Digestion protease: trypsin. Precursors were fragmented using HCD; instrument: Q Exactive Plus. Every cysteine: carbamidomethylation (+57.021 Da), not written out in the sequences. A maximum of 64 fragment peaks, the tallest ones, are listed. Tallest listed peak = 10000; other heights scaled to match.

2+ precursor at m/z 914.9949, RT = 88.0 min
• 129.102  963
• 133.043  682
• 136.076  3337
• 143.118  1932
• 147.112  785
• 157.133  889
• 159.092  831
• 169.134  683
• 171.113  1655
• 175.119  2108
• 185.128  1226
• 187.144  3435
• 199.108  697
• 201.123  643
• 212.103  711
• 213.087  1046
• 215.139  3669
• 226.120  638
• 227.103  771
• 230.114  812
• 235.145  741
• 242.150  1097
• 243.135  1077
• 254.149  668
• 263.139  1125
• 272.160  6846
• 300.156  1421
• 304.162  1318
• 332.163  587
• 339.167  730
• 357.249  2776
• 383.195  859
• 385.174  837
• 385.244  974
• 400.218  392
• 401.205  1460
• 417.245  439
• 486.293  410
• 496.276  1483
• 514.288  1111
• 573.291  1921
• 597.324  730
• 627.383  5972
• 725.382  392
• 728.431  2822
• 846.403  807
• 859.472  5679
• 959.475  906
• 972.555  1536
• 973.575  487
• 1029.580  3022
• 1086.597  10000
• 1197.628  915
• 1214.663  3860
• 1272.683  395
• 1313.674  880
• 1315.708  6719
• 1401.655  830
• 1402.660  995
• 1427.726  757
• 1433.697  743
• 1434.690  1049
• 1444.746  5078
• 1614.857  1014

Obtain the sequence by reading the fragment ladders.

The precursor at m/z 914.9949 with charge 2+ has a neutral mass of 1827.975 Da.

y series read C-terminus first; origin at water plus a proton (19.018):
y1 175.119: +156.101 = R
y2 304.162: +129.043 = E
y3 417.245: +113.083 = L/I
y5 627.383: +210.138 = a gap that fits L/I + P (order open)
y6 728.431: +101.048 = T
y7 859.472: +131.041 = M
y8 972.555: +113.083 = L/I
y9 1029.580: +57.025 = G
y10 1086.597: +57.017 = G
y11 1214.663: +128.066 = Q
y12 1315.708: +101.045 = T
y13 1444.746: +129.038 = E
y15 1614.857: +170.111 = a gap that fits A + V, or G + L/I (order open)
MH+ minus the last y ion: 214.13 = a gap that fits L/I + T (order open)

From the N-terminus, the b series, with one proton (1.007) as its origin:
b2 215.139: +214.132 = a gap that fits L/I + T (order open)
b3 272.160: +57.021 = G
b4 385.244: +113.084 = L/I
b5 514.288: +129.044 = E

From these steps alone: <gap 214.132>GLETQGGLMT<gap 210.138>LER. L = Leu or Ile.

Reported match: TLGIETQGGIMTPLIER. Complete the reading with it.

TL weighs 214.132, for the gap of 214.132.
PL weighs 210.137, for the gap of 210.138.
Its calculated mass is 1827.976 Da, and the precursor gives 1827.975.

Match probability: 0.99
Fragment assignments:
* 1086.597 = y10
* 272.160 = b3
* 1315.708 = y12
* 627.383 = y5
* 859.472 = y7
* 1444.746 = y13
* 1214.663 = y11
* 215.139 = b2
* 187.144 = a2
* 1029.580 = y9
* 728.431 = y6
* 357.249 = a4
* 175.119 = y1
* 143.118 = int. LG-CO
* 171.113 = int. LG
* 972.555 = y8
* 496.276 = b5-H2O
* 401.205 = int. GIET
* 300.156 = int. GIE
* 304.162 = y2
* 514.288 = b5
* 243.135 = int. IE
* 1614.857 = y15
* 385.244 = b4
* 1197.628 = y11-NH3
* 230.114 = int. TQ
* 1427.726 = y13-NH3
* 597.324 = b6-H2O
* 212.103 = int. TQ-H2O
* 199.108 = int. TP
* 254.149 = b3-H2O
* 417.245 = y3
* 486.293 = a5
* 725.382 = b7-H2O
* 400.218 = y3-NH3